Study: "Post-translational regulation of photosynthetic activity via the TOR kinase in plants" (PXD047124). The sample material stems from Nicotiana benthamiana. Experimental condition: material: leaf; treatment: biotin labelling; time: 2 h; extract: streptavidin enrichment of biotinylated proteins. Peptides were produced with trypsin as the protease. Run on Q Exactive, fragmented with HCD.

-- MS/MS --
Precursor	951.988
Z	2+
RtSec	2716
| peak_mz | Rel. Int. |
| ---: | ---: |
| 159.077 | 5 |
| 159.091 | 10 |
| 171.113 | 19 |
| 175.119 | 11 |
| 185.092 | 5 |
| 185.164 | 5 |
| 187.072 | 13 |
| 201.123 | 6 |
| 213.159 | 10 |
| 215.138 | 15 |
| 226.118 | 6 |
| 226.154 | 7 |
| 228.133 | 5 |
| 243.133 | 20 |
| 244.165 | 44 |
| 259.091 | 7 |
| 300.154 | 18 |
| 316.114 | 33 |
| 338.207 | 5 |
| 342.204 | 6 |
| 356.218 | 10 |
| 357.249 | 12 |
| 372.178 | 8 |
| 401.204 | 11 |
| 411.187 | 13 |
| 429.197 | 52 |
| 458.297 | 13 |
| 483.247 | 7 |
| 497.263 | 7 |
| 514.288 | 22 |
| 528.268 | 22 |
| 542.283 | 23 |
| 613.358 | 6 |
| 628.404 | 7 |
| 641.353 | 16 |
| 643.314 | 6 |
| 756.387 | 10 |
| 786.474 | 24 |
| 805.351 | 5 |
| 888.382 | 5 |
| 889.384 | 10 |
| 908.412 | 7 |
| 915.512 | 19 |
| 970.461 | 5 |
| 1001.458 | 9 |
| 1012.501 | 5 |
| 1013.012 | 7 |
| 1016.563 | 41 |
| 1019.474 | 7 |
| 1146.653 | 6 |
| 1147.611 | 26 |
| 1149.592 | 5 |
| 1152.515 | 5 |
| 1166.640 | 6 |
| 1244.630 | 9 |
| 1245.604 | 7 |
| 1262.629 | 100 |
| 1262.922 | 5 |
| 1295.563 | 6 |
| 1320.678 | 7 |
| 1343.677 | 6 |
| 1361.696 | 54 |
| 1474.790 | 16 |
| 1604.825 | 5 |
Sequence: IGEELVDMTEGTGLTLPK (99%)
PTMs: none | Calculated monoisotopic mass: 1901.9656 Da | Matched intensity: 78% | Precursor neutral mass: 1901.961 Da | Order not fixed by the main ion series: I1-G2, G11-T12, G13-L14, P17-K18
Peaks accounted for: 244.17 is y(2), 357.25 is y(3), 458.30 is y(4), 628.40 is y(6), 786.47 is y(8), 915.51 is y(9), 1016.56 is y(10), 1147.61 is y(11), 1262.63 is y(12), 1361.70 is y(13), 1474.79 is y(14), 171.11 is b(2), 300.15 is b(3), 429.20 is b(4), 542.28 is b(5), 641.35 is b(6), 756.39 is b(7), 226.15 is y(2)-H2O, 1244.63 is y(12)-H2O, 1245.60 is y(12)-NH3, 1343.68 is y(13)-H2O, 411.19 is b(4)-H2O, 970.46 is b(9)-H2O, 401.20 is a(4), 514.29 is a(5), 613.36 is a(6), 159.08 is internal GT, 185.16 is internal LV-CO, 187.07 is internal GE, 213.16 is internal LV, 215.14 is internal LT, 243.13 is internal EL, 259.09 is internal EE, 316.11 is internal GEE, 342.20 is internal ELV, 372.18 is internal EEL